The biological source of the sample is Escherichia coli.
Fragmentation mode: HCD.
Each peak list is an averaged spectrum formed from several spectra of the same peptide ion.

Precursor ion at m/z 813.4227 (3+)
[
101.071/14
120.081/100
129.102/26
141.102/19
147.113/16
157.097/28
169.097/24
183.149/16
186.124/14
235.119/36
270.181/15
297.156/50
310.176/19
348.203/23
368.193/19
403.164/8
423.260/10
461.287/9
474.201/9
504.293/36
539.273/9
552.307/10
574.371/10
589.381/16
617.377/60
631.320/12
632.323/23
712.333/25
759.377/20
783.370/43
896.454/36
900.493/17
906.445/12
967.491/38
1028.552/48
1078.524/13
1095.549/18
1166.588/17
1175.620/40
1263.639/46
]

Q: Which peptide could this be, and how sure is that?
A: [Carbamyl]-LLPHIPADQFPAQALAC[Carbamidomethyl]ELYK, probability 99%

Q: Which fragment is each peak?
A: {"120.081": "imm(F)", "617.377": "b5", "297.156": "internal PAQ", "1028.552": "b9", "1263.639": "y11", "783.370": "y6", "1175.620": "b10", "967.491": "y8", "504.293": "b4", "896.454": "y7", "235.119": "internal PH", "157.097": "b1", "129.102": "a1", "712.333": "y5", "169.097": "internal PA", "632.323": "y11 2+", "348.203": "internal LPH", "368.193": "internal PAQA", "141.102": "internal PA-CO", "310.176": "y2", "1095.549": "y9", "1166.588": "y10", "900.493": "b8", "589.381": "a5", "147.113": "y1", "270.181": "b2", "101.071": "imm(Q)", "1078.524": "y9-NH3", "631.320": "internal PHIPAD", "552.307": "y4", "423.260": "y3", "539.273": "y9-H2O 2+", "474.201": "internal LAC[Carbamidomethyl]E", "461.287": "internal LPHI", "403.164": "internal C[Carbamidomethyl]EL"}

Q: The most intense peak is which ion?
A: You are looking at imm(F) at m/z 120.081, which corresponds to the immonium ion of phenylalanine.

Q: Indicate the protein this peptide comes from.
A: Tryptophanase (tnaA, P0A853), residues 367 to 387.

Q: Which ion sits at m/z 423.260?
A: Assignment for m/z 423.260: y3, i.e. the last 3 residues (LYK), charge 1+.